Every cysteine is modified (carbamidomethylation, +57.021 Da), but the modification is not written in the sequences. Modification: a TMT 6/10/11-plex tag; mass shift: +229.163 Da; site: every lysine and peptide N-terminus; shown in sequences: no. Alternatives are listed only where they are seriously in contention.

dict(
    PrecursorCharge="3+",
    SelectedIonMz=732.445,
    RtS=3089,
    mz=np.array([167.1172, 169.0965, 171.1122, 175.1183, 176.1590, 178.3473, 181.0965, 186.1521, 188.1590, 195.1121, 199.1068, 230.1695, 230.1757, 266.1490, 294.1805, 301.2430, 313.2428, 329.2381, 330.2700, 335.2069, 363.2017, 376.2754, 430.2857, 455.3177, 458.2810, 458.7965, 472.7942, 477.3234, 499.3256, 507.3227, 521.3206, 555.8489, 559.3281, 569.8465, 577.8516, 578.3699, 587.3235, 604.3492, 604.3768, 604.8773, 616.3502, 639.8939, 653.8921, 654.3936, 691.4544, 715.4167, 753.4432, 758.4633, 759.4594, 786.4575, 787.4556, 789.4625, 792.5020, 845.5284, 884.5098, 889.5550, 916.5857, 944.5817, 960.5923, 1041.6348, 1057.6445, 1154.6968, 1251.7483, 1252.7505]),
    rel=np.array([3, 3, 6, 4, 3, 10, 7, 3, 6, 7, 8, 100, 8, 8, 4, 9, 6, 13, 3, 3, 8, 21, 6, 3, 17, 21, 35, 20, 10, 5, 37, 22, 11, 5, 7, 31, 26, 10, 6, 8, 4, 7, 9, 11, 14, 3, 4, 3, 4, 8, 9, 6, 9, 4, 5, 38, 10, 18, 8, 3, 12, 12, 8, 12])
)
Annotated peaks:
376.28 y_1
477.32 y_2
578.37 y_3
691.45 y_4
792.50 y_5
889.56 y_6
960.59 y_7
1057.64 y_8
1154.70 y_9
577.85 y_9^2
1251.75 y_10
329.24 b_1
458.28 b_2
587.32 b_3
944.58 b_4
472.79 b_4^2
1041.63 b_5
521.32 b_5^2
569.85 b_6^2
653.89 b_8^2
301.24 a_1
430.29 a_2
559.33 a_3
916.59 a_4
167.12 internal-PP-CO
169.10 internal-PA
171.11 internal-PT-CO
181.10 internal-PT-H2O
195.11 internal-PP
199.11 internal-PT
266.15 internal-PPA
363.20 internal-PPPA
455.32 internal-KP
616.35 internal-EEK
230.17 tag ion
654.39 b_8^2 isotope
1252.75 y_10 isotope
ID: VEEKPPPAPTITTK (confidence 99%)
Modifications: only the fixed ones; Bonds covered: 13 of 13; Source protein: Protein PRRC2C (Prrc2c, Q3TLH4); Location: 2814-2827; Measured neutral mass: 2194.313 Da; Order taken from the database: none

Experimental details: Organisms in this study: Homo sapiens and Mus musculus. Sample conditions: material: patient-derived xenograft tumor; clinical group: ER-positive breast cancer; fraction: 04. The peptides come from proteins digested with trypsin. The spectra come from LTQ Orbitrap, and fragmentation was by HCD.